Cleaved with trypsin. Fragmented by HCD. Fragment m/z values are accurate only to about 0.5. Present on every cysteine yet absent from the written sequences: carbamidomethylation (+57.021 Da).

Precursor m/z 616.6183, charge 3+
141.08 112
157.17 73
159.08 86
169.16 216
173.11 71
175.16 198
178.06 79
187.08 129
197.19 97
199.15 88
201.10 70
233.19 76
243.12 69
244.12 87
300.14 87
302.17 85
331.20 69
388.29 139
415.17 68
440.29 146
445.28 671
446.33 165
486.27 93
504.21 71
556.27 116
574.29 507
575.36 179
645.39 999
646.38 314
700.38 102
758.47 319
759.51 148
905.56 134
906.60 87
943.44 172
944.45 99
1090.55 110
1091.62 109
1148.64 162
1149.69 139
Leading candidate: ADDSDPVGGEFLAEGGGVR, near certain, 99%
Modifications: none | Formula: C77H118N22O31 | Intensity explained: 81% | Bonds covered: 12 of 18 | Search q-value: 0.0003 | Order not fixed by the main ion series: A1-D2, S4-D5, P6-V7, G8-E10, G17-V18
Assignments:
141.08 112 unassigned
157.17 73 y1-H2O
159.08 86 a2
169.16 216 b2-H2O
173.11 71 unassigned
175.16 198 y1
178.06 79 unassigned
187.08 129 b2
197.19 97 unassigned
199.15 88 unassigned
201.10 70 unassigned
233.19 76 unassigned
243.12 69 unassigned
244.12 87 unassigned
300.14 87 unassigned
302.17 85 b3
331.20 69 y3
388.29 139 y4
415.17 68 unassigned
440.29 146 unassigned
445.28 671 y5
446.33 165 y5 iso1
486.27 93 b5-H2O
504.21 71 b5
556.27 116 y6-H2O
574.29 507 y6
575.36 179 y6 iso1
645.39 999 y7
646.38 314 y7 iso1
700.38 102 b7
758.47 319 y8
759.51 148 unassigned
905.56 134 y9
906.60 87 y9 iso1
943.44 172 b10
944.45 99 b10 iso1
1090.55 110 b11
1091.62 109 unassigned
1148.64 162 y12
1149.69 139 y12 iso1